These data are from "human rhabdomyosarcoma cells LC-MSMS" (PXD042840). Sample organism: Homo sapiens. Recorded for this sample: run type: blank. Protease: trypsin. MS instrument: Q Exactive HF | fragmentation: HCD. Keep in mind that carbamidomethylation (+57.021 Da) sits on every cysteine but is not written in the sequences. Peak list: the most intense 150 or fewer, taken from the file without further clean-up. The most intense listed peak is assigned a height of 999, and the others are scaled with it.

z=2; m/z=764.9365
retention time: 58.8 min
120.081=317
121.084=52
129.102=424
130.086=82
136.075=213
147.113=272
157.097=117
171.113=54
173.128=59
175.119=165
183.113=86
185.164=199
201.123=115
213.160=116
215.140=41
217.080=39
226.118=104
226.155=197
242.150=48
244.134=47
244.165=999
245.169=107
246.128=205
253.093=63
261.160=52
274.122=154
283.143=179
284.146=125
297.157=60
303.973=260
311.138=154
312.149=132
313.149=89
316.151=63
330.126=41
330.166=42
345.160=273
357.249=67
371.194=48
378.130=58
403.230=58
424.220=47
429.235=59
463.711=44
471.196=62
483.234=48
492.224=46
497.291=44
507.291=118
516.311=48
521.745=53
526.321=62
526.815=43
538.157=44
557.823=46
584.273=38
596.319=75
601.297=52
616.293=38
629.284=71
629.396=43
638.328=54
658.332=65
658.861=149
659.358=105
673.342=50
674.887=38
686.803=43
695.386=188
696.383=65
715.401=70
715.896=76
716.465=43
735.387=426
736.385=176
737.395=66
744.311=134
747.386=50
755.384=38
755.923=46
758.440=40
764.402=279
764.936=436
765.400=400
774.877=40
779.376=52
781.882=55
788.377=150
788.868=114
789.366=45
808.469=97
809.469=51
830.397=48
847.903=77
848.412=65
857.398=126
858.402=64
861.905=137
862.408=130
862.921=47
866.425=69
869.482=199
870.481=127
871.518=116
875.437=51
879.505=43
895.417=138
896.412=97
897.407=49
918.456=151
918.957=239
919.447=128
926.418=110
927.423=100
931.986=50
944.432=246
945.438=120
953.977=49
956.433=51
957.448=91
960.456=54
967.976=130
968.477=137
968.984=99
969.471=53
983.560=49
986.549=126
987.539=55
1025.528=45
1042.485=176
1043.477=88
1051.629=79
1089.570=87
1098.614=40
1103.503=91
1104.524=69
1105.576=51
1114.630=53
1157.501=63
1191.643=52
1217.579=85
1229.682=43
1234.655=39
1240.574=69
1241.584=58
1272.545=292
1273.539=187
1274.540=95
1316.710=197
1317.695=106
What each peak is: y1 175.119, a2 185.164, b2 213.160, y3 403.230, y4 516.311, y9(2+) 557.823, y5 629.396, b6 658.332, y11(2+) 658.861, y11(2+) iso1 659.358, y12(2+) 715.401, precursor-H2O(2+) 755.923, y6 758.440, precursor(2+) 764.936, y7 871.518, y8 986.549, y9 1114.630, y10 1229.682, y11 1316.710
Candidate: VISDKDLELLLDR [probable, 90%]
Modifications: none; Monoisotopic mass: 1527.8508 Da; Bonds covered: 11 of 12; Neutral mass: 1527.858 Da
Likely co-fragmented peptide: VGVNDFCPMGFGVK (2+), giving y1 147.113, b2 157.097, y5 507.291, y6 638.328, y7 735.387, y8 895.417, y9 1042.485